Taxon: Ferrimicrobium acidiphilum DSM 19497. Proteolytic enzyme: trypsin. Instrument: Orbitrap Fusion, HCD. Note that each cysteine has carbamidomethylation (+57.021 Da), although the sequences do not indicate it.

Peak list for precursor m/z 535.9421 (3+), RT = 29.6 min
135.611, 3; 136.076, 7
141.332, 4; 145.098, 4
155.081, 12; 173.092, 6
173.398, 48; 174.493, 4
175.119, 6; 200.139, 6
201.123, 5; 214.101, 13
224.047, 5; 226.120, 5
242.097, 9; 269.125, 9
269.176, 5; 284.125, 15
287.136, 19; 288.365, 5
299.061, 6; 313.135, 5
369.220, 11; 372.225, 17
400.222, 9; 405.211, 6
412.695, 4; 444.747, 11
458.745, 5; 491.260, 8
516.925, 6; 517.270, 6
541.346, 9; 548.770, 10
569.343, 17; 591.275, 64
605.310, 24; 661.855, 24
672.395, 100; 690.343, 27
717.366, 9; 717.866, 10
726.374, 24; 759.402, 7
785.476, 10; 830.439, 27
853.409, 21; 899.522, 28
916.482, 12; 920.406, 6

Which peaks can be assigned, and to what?
y1 175.12 | y3 405.21 | y5 591.28 | y6 690.34 | y7 853.41 | y8++ 491.26 | y9++ 548.77 | y10++ 605.31 | y11++ 661.86 | y12++ 726.37 | b2 155.08 | b3 284.13 | b8 916.48 | b8++ 458.75 | y2-NH3 287.14 | y12-H2O++ 717.37 | y12-NH3++ 717.87 | imm Y 136.08

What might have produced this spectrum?
  GPELLN[Deamidated]KYVGETER (99%)

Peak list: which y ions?
y1, y3, y5, y6, y7, y8, y9, y10, y11 and y12.

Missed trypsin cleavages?
It contains 1, located after K7.

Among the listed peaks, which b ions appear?
b2, b3 and b8.